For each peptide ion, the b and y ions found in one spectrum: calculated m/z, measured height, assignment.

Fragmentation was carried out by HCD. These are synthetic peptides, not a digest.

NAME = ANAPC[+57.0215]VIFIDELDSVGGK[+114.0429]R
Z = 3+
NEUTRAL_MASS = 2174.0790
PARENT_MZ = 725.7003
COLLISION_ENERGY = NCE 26
m/z	Abundance	Annotation
175.119	5	y1
186.087	23	b2
257.124	13	b3
315.688	1	y5^2+
354.177	4	b4
359.204	2	y6^2+
416.717	1	y7^2+
417.257	1	y2
474.278	3	y3
531.300	23	y4
595.294	2	y10^2+
613.276	3	b6
630.368	7	y5
717.400	13	y6
725.370	100	y12^2+
726.360	29	b7
781.912	4	y13^2+
831.446	3	y14^2+
832.427	14	y7
873.429	3	b8
911.462	5	y15^2+
945.511	5	y8
959.988	51	y16^2+
986.513	3	b9
995.507	9	y17^2+
1074.554	3	y9
1189.581	7	y10
1302.665	2	y11
1449.733	3	y12
END

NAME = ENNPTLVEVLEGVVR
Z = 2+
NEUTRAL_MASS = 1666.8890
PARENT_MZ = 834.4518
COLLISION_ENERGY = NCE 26
m/z	Abundance	Annotation
175.119	6	y1
244.093	21	b2
274.187	7	y2
358.136	19	b3
373.256	3	y3
430.277	19	y4
556.236	4	b5
559.320	19	y5
655.888	42	y12^2+
669.320	13	b6
672.404	29	y6
712.909	12	y13^2+
768.389	11	b7
771.472	25	y7
897.431	4	b8
900.515	96	y8
996.500	4	b9
999.583	100	y9
1109.584	2	b10
1112.667	27	y10
1213.715	13	y11
1238.626	1	b11
1310.768	56	y12
1424.811	6	y13
END

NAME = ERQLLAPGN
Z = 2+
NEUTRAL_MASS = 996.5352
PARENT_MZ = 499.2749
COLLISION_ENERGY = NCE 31
m/z	Abundance	Annotation
133.061	12	y1
190.082	8	y2
286.151	3	b2
287.135	83	y3
358.172	12	y4
414.210	2	b3
527.294	7	b4
640.378	29	b5
711.415	100	b6
865.489	10	b8
END

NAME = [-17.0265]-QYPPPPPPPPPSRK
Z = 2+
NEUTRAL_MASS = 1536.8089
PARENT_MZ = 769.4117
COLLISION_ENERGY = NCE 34
m/z	Abundance	Annotation
147.113	3	y1
275.103	2	b2
372.155	100	b3
389.732	39	y7^2+
438.259	62	y8^2+
469.208	29	b4
486.785	68	y9^2+
535.311	100	y10^2+
566.261	8	b5
583.838	57	y11^2+
584.352	35	y5
632.364	48	y12^2+
663.314	2	b6
681.404	22	y6
778.457	40	y7
875.510	67	y8
972.562	92	y9
1069.615	76	y10
1166.668	29	y11
END

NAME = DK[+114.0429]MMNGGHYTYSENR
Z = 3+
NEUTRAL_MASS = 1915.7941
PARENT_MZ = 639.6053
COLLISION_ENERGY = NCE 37
m/z	Abundance	Annotation
175.119	31	y1
289.162	36	y2
358.172	9	b2
418.204	8	y3
489.213	8	b3
505.237	28	y4
649.281	13	y11^2+
668.300	42	y5
714.802	11	y12^2+
769.348	100	y6
780.322	11	y13^2+
932.411	99	y7
1069.470	16	y8
1126.491	14	y9
1183.513	17	y10
1297.556	13	y11
END

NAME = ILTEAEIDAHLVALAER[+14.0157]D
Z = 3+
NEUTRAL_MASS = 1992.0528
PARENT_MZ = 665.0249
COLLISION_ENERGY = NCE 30
m/z	Abundance	Annotation
227.175	35	b2
328.223	3	b3
504.241	3	y4
519.291	7	y9^2+
554.809	4	y10^2+
617.325	8	y5
668.865	14	y12^2+
688.362	21	y6
733.386	12	y13^2+
768.904	43	y14^2+
787.431	27	y7
833.426	28	y15^2+
883.950	100	y16^2+
900.515	17	y8
940.492	18	y17^2+
1037.574	12	y9
1108.611	9	y10
1223.638	11	y11
END

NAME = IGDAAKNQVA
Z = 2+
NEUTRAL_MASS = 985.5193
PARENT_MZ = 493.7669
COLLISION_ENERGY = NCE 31
m/z	Abundance	Annotation
171.113	49	b2
189.123	20	y2
286.140	48	b3
357.177	12	b4
399.709	48	b8^2+
428.214	14	b5
431.225	5	y4
449.243	7	b9^2+
556.309	6	b6
559.320	22	y5
630.357	27	y6
701.394	20	y7
798.410	100	b8
816.421	28	y8
873.442	73	y9
897.479	3	b9
END